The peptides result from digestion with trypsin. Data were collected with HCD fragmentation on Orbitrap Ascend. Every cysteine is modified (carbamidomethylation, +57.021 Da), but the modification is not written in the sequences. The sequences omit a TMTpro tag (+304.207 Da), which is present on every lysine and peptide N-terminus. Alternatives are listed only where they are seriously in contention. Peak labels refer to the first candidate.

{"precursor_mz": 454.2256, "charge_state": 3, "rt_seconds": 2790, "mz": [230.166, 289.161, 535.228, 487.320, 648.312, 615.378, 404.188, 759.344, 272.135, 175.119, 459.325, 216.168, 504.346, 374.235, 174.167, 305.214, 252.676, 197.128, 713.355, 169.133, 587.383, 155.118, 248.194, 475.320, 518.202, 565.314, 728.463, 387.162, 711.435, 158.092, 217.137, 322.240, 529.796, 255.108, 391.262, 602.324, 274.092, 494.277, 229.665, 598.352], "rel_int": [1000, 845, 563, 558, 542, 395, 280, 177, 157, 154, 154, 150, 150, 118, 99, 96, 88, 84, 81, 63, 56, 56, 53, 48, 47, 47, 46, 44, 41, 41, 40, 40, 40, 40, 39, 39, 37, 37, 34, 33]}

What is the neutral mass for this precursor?
First m/z − 1.00728, then × 3: 1359.655 Da.

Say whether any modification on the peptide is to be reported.
Yes. What should be reported: phosphorylation on S1.

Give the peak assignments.
m/z 158.092: y1-NH3
m/z 175.119: y1
m/z 272.135: y2-NH3
m/z 289.161: y2
m/z 305.214: tag ion
m/z 387.162: y3-NH3
m/z 404.188: y3
m/z 487.320: b2-H3PO4
m/z 518.202: y4-NH3
m/z 535.228: y4
m/z 615.378: b3-H3PO4
m/z 648.312: y5
m/z 713.355: b3
m/z 728.463: b4-H3PO4
m/z 759.344: y6-NH3

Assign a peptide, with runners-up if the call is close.
1. S[Phospho]LQLMDNR (prob. 99%)

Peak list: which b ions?
b3.

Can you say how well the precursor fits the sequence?
Theory gives m/z 454.2254; the error is then +0.5 ppm.

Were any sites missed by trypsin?
No.

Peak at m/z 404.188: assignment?
The peak at m/z 404.188 comes from y3, that is, the last 3 residues (DNR), charge 1+.